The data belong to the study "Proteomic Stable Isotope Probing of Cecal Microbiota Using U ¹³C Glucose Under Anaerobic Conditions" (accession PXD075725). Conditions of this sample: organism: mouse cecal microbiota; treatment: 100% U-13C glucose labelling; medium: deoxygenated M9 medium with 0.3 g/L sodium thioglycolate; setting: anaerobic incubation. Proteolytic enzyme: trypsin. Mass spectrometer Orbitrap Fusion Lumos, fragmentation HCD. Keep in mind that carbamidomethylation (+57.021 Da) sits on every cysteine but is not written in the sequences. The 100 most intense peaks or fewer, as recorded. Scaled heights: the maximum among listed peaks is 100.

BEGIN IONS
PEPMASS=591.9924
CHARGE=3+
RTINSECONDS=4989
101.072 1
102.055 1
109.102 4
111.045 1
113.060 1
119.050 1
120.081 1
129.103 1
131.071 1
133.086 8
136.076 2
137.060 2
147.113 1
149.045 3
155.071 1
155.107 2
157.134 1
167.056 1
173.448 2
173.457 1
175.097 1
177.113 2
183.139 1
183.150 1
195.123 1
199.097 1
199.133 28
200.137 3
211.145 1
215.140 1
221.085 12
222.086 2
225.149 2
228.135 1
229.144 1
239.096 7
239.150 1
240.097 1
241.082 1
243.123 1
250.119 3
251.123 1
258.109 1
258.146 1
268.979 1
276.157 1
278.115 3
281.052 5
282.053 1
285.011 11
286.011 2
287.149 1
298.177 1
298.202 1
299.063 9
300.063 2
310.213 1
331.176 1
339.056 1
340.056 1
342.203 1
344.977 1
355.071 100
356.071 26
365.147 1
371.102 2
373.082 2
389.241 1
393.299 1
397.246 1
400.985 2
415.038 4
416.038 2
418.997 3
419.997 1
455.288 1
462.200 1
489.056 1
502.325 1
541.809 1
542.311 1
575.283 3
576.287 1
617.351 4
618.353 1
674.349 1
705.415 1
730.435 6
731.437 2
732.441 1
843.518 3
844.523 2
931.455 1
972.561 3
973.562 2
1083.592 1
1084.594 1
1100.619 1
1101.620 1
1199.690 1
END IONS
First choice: NYSPIVQELLDLIEK
Estimated confidence: 0.90
Bond coverage: 13 of 14
Residues the ladder does not order: N1-Y2
Fragment matches: 147.113 [y1], 276.157 [y2], 389.241 [y3], 195.123 [y3^2], 502.325 [y4], 617.351 [y5], 730.435 [y6], 843.518 [y7], 972.561 [y8], 1100.619 [y9], 1199.690 [y10], 705.415 [y12^2], 278.115 [b2], 365.147 [b3], 462.200 [b4], 575.283 [b5], 674.349 [b6], 931.455 [b8], 129.103 [y1-H2O], 258.146 [y2-H2O], 1083.592 [y9-NH3], 541.809 [y9-H2O^2], 250.119 [a2], 101.072 [imm(Q)], 102.055 [imm(E)], 136.076 [imm(Y)], 251.123 [a2 isotope], 576.287 [b5 isotope], 618.353 [y5 isotope], 731.437 [y6 isotope], 732.441 [y6 2nd isotope], 844.523 [y7 isotope], 973.562 [y8 isotope], 1084.594 [y9-NH3 isotope], 1101.620 [y9 isotope]